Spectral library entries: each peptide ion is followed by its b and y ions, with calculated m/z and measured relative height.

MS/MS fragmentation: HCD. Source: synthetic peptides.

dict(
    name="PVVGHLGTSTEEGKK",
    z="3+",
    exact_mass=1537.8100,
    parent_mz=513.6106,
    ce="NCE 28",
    ions=[(147.113, 135, "y1"), (197.128, 270, "b2"), (245.642, 83, "b5(2+)"), (296.197, 49, "b3"), (302.184, 96, "b6(2+)"), (330.695, 109, "b7(2+)"), (332.229, 62, "y3"), (353.218, 20, "b4"), (381.219, 56, "b8(2+)"), (389.701, 22, "y7(2+)"), (440.225, 42, "y8(2+)"), (461.272, 45, "y4"), (490.277, 215, "b5"), (525.277, 116, "y10(2+)"), (539.780, 36, "b11(2+)"), (590.314, 51, "y5"), (593.807, 89, "y11(2+)"), (604.301, 30, "b12(2+)"), (622.318, 184, "y12(2+)"), (632.812, 40, "b13(2+)"), (671.852, 999, "y13(2+)"), (691.362, 49, "y6"), (721.386, 402, "y14(2+)"), (778.394, 100, "y7"), (879.442, 64, "y8"), (936.463, 168, "y9"), (1049.547, 41, "y10"), (1207.595, 18, "b12")]
)

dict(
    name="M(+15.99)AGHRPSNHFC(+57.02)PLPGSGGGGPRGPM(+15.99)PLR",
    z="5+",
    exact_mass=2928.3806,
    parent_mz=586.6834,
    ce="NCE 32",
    ions=[(175.119, 80, "y1"), (219.080, 20, "b2"), (276.101, 6, "b3"), (285.134, 10, "b5(2+)"), (335.487, 7, "b9(3+)"), (377.177, 8, "b7(2+)"), (384.510, 21, "b10(3+)"), (385.256, 37, "y3"), (413.160, 6, "b4"), (434.198, 9, "b8(2+)"), (437.854, 440, "b11(3+)"), (470.242, 257, "y15(3+)"), (498.774, 15, "y9(2+)"), (502.728, 235, "b9(2+)"), (507.899, 8, "b13(3+)"), (527.285, 34, "y10(2+)"), (540.250, 6, "b14(3+)"), (555.795, 69, "y11(2+)"), (569.261, 43, "b5"), (576.262, 173, "b10(2+)"), (584.306, 126, "y12(2+)"), (607.275, 9, "b17(3+)"), (627.822, 116, "y13(2+)"), (656.277, 470, "b11(2+)"), (686.365, 10, "y6"), (688.340, 9, "y20(3+)"), (704.859, 999, "y15(2+)"), (753.346, 12, "b7"), (761.346, 135, "b13(2+)"), (809.928, 10, "y17(2+)"), (838.383, 16, "b15(2+)"), (867.389, 18, "b8"), (1004.448, 12, "b9"), (1151.516, 10, "b10")]
)

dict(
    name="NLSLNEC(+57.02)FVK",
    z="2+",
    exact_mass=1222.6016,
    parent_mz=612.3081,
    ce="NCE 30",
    ions=[(147.113, 244, "y1"), (228.134, 460, "b2"), (246.181, 27, "y2"), (315.166, 108, "b3"), (393.250, 31, "y3"), (553.280, 83, "y4"), (555.287, 56, "y9(2+)"), (682.323, 81, "y5"), (796.366, 291, "y6"), (909.450, 247, "y7"), (996.482, 999, "y8")]
)

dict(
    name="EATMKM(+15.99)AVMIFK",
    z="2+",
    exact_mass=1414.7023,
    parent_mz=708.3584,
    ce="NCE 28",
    ions=[(147.113, 949, "y1"), (294.181, 999, "y2"), (302.135, 579, "b3"), (407.265, 306, "y3"), (608.319, 623, "y10(2+)"), (643.837, 457, "y11(2+)"), (855.447, 973, "y7"), (983.542, 620, "y8"), (1009.452, 261, "b9"), (1122.536, 286, "b10")]
)

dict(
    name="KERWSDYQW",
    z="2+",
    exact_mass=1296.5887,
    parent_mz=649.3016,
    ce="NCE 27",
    ions=[(205.097, 267, "y1"), (333.156, 97, "y2"), (401.696, 57, "b6(2+)"), (414.246, 48, "b3"), (483.227, 175, "b7(2+)"), (547.257, 999, "b8(2+)"), (600.325, 44, "b4"), (687.357, 43, "b5"), (802.384, 460, "b6"), (965.448, 373, "b7"), (1040.458, 47, "y7"), (1093.506, 518, "b8"), (1169.501, 63, "y8")]
)

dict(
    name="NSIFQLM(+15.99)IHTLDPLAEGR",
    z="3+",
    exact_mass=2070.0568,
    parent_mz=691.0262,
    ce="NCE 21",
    ions=[(202.082, 179, "b2"), (232.140, 13, "y2"), (315.166, 280, "b3"), (321.682, 30, "y6(2+)"), (361.183, 5, "y3"), (379.196, 7, "y7(2+)"), (432.220, 10, "y4"), (462.235, 37, "b4"), (545.304, 4, "y5"), (550.781, 3, "b9(2+)"), (554.791, 25, "y10(2+)"), (590.293, 15, "b5"), (601.305, 5, "b10(2+)"), (611.333, 26, "y11(2+)"), (642.357, 102, "y6"), (657.847, 17, "b11(2+)"), (684.851, 87, "y12(2+)"), (703.377, 11, "b6"), (715.361, 35, "b12(2+)"), (741.393, 155, "y13(2+)"), (757.384, 43, "y7"), (805.422, 215, "y14(2+)"), (820.429, 4, "b14(2+)"), (850.413, 5, "b7"), (870.468, 30, "y8"), (878.956, 999, "y15(2+)"), (935.498, 253, "y16(2+)"), (963.497, 3, "b8"), (971.516, 12, "y9"), (979.014, 17, "y17(2+)"), (1108.575, 7, "y10"), (1429.714, 6, "b12")]
)

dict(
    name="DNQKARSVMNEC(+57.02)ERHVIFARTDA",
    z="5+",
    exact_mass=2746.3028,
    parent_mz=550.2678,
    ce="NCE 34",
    ions=[(205.082, 10, "y2"), (230.077, 79, "b2"), (306.130, 11, "y3"), (340.672, 46, "y6(2+)"), (357.188, 13, "b6(2+)"), (358.136, 26, "b3"), (395.888, 9, "y10(3+)"), (397.214, 22, "y7(2+)"), (400.704, 11, "b7(2+)"), (450.238, 50, "b8(2+)"), (462.231, 85, "y4"), (486.231, 12, "b4"), (515.277, 51, "y9(2+)"), (515.759, 49, "b9(2+)"), (533.268, 391, "y5"), (535.260, 42, "y13(3+)"), (572.780, 34, "b10(2+)"), (573.595, 205, "b14(3+)"), (593.328, 16, "y10(2+)"), (616.954, 14, "y15(3+)"), (619.281, 490, "b15(3+)"), (637.301, 55, "b11(2+)"), (652.304, 103, "b16(3+)"), (657.849, 58, "y11(2+)"), (680.336, 999, "y6"), (689.999, 18, "b17(3+)"), (737.865, 51, "y12(2+)"), (754.700, 26, "y19(3+)"), (793.420, 167, "y7"), (797.399, 27, "y20(3+)"), (800.401, 24, "b7"), (802.386, 39, "y13(2+)"), (859.407, 43, "y14(2+)"), (859.888, 151, "b14(2+)"), (892.489, 26, "y8"), (899.469, 17, "b8"), (928.418, 141, "b15(2+)")]
)

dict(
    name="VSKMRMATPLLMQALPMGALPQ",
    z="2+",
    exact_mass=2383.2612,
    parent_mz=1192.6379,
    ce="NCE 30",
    ions=[(147.076, 128, "y1"), (244.129, 999, "y2"), (357.213, 128, "y3"), (602.344, 22, "b5"), (614.849, 45, "b11(2+)"), (680.369, 34, "b12(2+)"), (713.365, 281, "y7"), (733.385, 17, "b6"), (744.398, 93, "b13(2+)"), (779.917, 269, "b14(2+)"), (804.422, 45, "b7"), (826.449, 42, "y8"), (836.459, 186, "b15(2+)"), (884.985, 24, "b16(2+)"), (905.470, 112, "b8"), (950.506, 20, "b17(2+)"), (979.016, 60, "b18(2+)"), (1014.535, 183, "b19(2+)"), (1071.077, 124, "b20(2+)"), (1115.606, 43, "b10"), (1228.690, 91, "b11"), (1359.731, 73, "b12"), (1487.790, 55, "b13"), (1558.827, 82, "b14"), (1671.911, 316, "b15")]
)

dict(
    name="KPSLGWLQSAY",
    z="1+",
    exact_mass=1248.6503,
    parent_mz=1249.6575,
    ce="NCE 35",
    ions=[(182.081, 81, "y1"), (226.155, 429, "b2"), (253.118, 35, "y2"), (313.187, 101, "b3"), (340.150, 34, "y3"), (426.271, 272, "b4"), (468.209, 130, "y4"), (483.293, 253, "b5"), (581.293, 83, "y5"), (669.372, 999, "b6"), (782.456, 974, "b7"), (910.515, 525, "b8"), (937.478, 52, "y8"), (997.547, 273, "b9"), (1024.510, 37, "y9"), (1068.584, 321, "b10"), (1121.563, 209, "y10")]
)

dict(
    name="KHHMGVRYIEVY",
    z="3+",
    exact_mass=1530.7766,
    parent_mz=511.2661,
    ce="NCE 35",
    ions=[(182.081, 999, "y1"), (266.161, 179, "b2"), (267.634, 8, "b4(2+)"), (281.150, 70, "y2"), (403.220, 65, "b3"), (423.729, 26, "b7(2+)"), (505.261, 69, "b8(2+)"), (534.261, 22, "b4"), (561.803, 134, "b9(2+)"), (591.282, 8, "b5"), (626.324, 631, "b10(2+)"), (675.859, 133, "b11(2+)"), (1251.641, 28, "b10")]
)

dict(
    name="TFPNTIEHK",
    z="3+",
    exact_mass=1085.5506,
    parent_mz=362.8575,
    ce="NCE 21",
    ions=[(147.113, 39, "y1"), (249.123, 129, "b2"), (263.653, 4, "y4(2+)"), (284.172, 73, "y2"), (314.177, 3, "y5(2+)"), (371.198, 15, "y6(2+)"), (413.214, 70, "y3"), (419.725, 999, "y7(2+)"), (460.219, 2, "b4"), (493.259, 73, "y8(2+)"), (526.298, 49, "y4"), (561.267, 16, "b5"), (627.346, 100, "y5"), (741.389, 112, "y6"), (838.442, 3, "y7")]
)